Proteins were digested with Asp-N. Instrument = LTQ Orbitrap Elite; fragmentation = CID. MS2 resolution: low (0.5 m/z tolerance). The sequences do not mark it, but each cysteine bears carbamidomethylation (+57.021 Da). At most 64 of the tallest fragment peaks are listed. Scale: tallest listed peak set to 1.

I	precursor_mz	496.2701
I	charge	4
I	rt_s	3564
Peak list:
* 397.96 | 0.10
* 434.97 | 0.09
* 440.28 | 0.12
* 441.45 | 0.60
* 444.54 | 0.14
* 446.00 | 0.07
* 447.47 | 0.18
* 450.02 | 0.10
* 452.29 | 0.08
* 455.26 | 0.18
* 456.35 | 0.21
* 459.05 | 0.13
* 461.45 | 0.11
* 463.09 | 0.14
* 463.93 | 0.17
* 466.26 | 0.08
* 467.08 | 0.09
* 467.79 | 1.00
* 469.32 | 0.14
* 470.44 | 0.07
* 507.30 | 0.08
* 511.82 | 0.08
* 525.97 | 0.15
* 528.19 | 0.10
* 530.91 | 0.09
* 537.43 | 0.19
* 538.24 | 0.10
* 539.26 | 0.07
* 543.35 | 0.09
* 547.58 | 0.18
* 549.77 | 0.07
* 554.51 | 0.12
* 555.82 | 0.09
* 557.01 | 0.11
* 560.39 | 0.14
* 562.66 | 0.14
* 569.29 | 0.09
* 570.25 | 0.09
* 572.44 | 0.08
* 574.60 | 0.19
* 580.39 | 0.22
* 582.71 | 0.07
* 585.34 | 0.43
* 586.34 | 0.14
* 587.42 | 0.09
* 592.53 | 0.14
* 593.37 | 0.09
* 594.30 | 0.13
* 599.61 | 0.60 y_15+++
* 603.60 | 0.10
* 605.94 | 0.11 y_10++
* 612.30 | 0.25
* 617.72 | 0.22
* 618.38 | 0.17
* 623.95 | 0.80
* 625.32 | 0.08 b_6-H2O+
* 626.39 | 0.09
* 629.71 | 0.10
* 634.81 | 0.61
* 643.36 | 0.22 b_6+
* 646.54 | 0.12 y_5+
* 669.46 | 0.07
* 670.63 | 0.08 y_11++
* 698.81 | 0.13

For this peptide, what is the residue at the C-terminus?
Leucine or isoleucine [L/I].

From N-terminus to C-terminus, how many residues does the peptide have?
17 amino acid residues.

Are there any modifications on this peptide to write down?
No modifications to list.

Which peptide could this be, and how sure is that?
{"DAGKRDEHINSLVRKML": "99%"}

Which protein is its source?
Large ribosomal subunit protein uL30C (rpl701, O60143), residues 235 to 251.

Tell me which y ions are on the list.
y5, y10, y11 and y15.

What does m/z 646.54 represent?
The peak at m/z 646.54 is the ion y_5+, which here means the last 5 residues (VRKML), charge 1+.